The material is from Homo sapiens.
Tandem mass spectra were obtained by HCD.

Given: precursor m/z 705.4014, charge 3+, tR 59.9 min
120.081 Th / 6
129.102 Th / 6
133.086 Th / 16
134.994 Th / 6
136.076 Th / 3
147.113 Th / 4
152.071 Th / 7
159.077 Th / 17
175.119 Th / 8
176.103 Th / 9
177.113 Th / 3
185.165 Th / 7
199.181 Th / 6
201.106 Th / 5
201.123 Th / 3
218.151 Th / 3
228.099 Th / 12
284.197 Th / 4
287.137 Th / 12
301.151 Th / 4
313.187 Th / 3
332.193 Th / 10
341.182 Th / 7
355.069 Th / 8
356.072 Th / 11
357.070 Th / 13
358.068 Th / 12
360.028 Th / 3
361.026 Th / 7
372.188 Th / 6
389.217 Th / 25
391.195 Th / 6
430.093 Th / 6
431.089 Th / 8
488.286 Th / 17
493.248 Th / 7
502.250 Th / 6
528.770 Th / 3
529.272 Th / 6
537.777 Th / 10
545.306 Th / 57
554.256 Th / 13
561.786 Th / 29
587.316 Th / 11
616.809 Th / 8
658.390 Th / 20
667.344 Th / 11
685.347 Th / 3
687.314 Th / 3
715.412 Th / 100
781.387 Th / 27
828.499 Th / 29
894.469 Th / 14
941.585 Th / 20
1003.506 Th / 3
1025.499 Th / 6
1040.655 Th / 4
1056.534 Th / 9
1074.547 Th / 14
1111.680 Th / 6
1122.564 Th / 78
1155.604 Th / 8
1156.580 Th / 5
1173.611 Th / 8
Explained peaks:
* 147.113 = y1 +K
* 218.151 = y2 +A
* 332.193 = y3 +N
* 389.217 = y4 +G
* 488.286 = y5 +V
* 545.306 = y6 +G
* 658.390 = y7 +I
* 715.412 = y8 +G
* 828.499 = y9 +L
* 941.585 = y10 +L
* 1040.655 = y11 +V
* 1111.680 = y12 +A
* 159.077 = b2 +AS
* 1003.506 = b11
* 1074.547 = b12 +A
* 1173.611 = b13 +V
* 129.102 = y1-H2O
* 201.123 = y2-NH3
* 372.188 = y4-NH3
* 228.099 = b3-H2O
* 341.182 = b4-H2O
* 685.347 = b8-H2O
* 1056.534 = b12-H2O
* 1155.604 = b13-H2O
* 1156.580 = b13-NH3
* 284.197 = int AVL
* 301.151 = int ATQ
Call: ASSLSGSLATQAVLLGIGVGNAK
Estimated confidence: 0.99
Modified residues: none
Elemental formula: C91H160N26O31
Calculated mass: 2113.1743 Da
Error: +3.8 ppm
Intensity explained: 50%
Bonds covered: 13 of 22
Source protein: RUS family member 1 (RUSF1, Q96GQ5)
Species: Homo sapiens
Measured neutral mass: 2113.182 Da
Residues whose order the peaks leave open: A1-S2, S3-Q11